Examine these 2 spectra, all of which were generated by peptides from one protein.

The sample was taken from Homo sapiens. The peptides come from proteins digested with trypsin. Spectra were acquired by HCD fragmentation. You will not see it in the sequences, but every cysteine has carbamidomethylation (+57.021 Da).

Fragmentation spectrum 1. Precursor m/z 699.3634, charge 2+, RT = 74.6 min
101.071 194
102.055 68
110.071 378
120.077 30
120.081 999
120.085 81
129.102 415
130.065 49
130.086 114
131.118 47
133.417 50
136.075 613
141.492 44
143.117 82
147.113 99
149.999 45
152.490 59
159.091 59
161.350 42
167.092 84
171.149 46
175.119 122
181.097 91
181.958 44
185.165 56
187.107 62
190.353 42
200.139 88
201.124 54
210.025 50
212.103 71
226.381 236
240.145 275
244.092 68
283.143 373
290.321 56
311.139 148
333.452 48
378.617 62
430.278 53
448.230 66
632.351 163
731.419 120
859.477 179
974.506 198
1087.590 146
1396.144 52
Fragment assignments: 175.119: y1, 448.230: y3, 632.351: y5, 731.419: y6, 859.477: y7, 974.506: y8, 1087.590: y9, 311.139: b2, 283.143: a2, 201.124: LS internal, 244.092: DQ internal, 101.071: immonium Q, 120.081: immonium F, 136.075: immonium Y, 159.091: immonium W
Proposed sequence: FYLDQVALSWR (confidence 99%)

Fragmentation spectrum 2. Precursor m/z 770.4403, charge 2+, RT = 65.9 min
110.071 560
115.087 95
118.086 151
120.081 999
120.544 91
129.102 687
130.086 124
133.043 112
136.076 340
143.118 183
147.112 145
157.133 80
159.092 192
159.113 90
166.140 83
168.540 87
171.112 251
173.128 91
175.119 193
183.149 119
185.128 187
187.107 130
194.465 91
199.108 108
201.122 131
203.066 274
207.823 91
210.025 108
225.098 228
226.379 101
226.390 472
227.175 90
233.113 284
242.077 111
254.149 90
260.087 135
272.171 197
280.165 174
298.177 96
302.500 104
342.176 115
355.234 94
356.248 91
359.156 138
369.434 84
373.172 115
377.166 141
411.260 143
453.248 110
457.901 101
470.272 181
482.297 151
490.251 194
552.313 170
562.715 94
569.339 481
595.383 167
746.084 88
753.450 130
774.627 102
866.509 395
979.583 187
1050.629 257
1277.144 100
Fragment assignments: 118.086: y1, 233.113: y2, 377.166: y4, 490.251: y5, 470.272: b4, 569.339: b5, 866.509: b8, 979.583: b9, 1050.629: b10, 359.156: y4-H2O, 453.248: b4-NH3, 552.313: b5-NH3, 242.077: GSD-H2O internal, 260.087: GSD internal, 280.165: VPT-H2O internal, 298.177: VPT internal, 342.176: QNV internal, 355.234: LALG internal, 373.172: LGSD internal, 411.260: PTVL internal, 482.297: PTVLA internal, 595.383: PTVLAL internal
Proposed sequence: KQNVVPTVLALGSDV (confidence 99%)

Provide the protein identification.
Collagen alpha-2(VI) chain (COL6A2, P12110).

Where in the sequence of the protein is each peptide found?
FYLDQVALSWR (85-95), KQNVVPTVLALGSDV (966-980).

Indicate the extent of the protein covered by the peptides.
The peptides include 26 of the 1019 residues of the protein (3%).